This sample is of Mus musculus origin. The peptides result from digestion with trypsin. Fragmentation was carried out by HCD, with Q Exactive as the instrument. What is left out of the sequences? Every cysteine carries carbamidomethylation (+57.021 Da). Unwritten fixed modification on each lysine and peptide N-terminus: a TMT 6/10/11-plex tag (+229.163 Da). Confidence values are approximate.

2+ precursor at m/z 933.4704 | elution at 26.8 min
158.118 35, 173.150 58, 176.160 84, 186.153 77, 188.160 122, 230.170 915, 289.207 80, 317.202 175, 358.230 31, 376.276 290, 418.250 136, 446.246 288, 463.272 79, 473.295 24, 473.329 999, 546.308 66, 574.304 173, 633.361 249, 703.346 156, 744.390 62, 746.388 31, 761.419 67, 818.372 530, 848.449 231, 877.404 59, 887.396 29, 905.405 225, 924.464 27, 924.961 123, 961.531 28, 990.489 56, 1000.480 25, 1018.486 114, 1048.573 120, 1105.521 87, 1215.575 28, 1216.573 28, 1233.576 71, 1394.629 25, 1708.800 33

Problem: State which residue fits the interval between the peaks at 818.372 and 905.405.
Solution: Between the peaks lies a gap of 87.033, matching serine (S), for which the residue mass is 87.032.

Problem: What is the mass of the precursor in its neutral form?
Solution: Using (m/z − 1.00728) × 2, the mass is 1864.926 Da.

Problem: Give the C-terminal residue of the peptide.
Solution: The residue is lysine (K).

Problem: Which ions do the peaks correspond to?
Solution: 376.276 is y1 +K, 473.329 is y2 +P, 633.361 is y3 +C, 761.419 is y4 +Q, 848.449 is y5 +S, 961.531 is y6 +L, 1048.573 is y7 +S, 317.202 is b1 +S, 446.246 is b2 +E, 574.304 is b3 +Q, 703.346 is b4 +E, 818.372 is b5 +D, 905.405 is b6 +S, 1018.486 is b7 +L, 1105.521 is b8 +S, 1233.576 is b9 +Q, 744.390 is y4-NH3, 887.396 is b6-H2O, 1000.480 is b7-H2O, 1215.575 is b9-H2O, 289.207 is a1, 418.250 is a2, 546.308 is a3, 990.489 is a7, 924.464 is p-H2O++, 924.961 is p-NH3++, 230.170 is tag ion, 1216.573 is b9-H2O 13C

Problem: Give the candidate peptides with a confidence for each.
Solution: SEQEDSLSQCPK (confident)

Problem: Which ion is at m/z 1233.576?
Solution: You are looking at b9 at m/z 1233.576, which corresponds to the first 9 residues (SEQEDSLSQ), charge 1+.

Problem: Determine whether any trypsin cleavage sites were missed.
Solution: Zero.

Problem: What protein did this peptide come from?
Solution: Alpha-protein kinase 3 (Alpk3, Q924C5), residues 828 to 839.

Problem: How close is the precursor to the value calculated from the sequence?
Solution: The error is +1.1 ppm, given a calculated m/z of 933.4694.